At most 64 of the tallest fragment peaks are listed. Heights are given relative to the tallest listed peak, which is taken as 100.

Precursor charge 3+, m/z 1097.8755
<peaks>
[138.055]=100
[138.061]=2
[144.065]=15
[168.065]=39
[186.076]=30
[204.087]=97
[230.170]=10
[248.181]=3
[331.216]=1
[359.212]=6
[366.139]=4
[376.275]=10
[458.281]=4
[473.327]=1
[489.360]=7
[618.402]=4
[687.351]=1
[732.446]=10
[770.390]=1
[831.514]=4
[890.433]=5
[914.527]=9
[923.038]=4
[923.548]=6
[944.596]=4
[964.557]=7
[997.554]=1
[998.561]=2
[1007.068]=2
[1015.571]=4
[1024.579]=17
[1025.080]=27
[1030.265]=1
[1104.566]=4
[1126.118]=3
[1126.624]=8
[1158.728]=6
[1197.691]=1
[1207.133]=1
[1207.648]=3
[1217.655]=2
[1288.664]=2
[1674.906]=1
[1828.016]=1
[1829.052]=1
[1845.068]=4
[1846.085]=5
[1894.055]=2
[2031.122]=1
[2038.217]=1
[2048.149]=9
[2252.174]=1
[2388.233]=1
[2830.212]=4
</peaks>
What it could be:
1. (+229.16)-EVNDTLLVNELK(+229.16) with an N-glycan of about 1445 Da, composition not settled, taking the precursor as the M+2 isotope peak (fairly high)
Ions assigned: 138.055 [oxonium HexNAc fragment], 144.065 [oxonium HexNAc fragment], 168.065 [oxonium HexNAc-2H2O], 186.076 [oxonium HexNAc-H2O], 204.087 [oxonium HexNAc], 230.170 [tag ion], 331.216 [a1], 359.212 [b1], 366.139 [oxonium HexHexNAc], 376.275 [y1], 458.281 [b2], 489.360 [y2], 618.402 [y3], 687.351 [b4], 732.446 [y4], 770.390 [b5-H2O], 831.514 [y5], 923.038 [Y0++], 923.548 [Y0++ 13C], 944.596 [y6], 1024.579 [Y1++], 1025.080 [Y1++ 13C], 1126.118 [Y2++], 1126.624 [Y2++ 13C], 1158.728 [y8], 1845.068 [Y0], 1846.085 [Y0 13C], 2048.149 [Y1]

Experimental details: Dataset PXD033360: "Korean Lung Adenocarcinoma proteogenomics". The sample comes from Homo sapiens. Sample details: material: lung tissue; clinical group: never-smoker lung adenocarcinoma without EGFR or ALK alteration; extract: tryptic peptides, high-pH reversed-phase fraction, global proteome; fraction: 3. Digestion was done with trypsin. The instrument in this experiment was Q Exactive; ions were fragmented by HCD.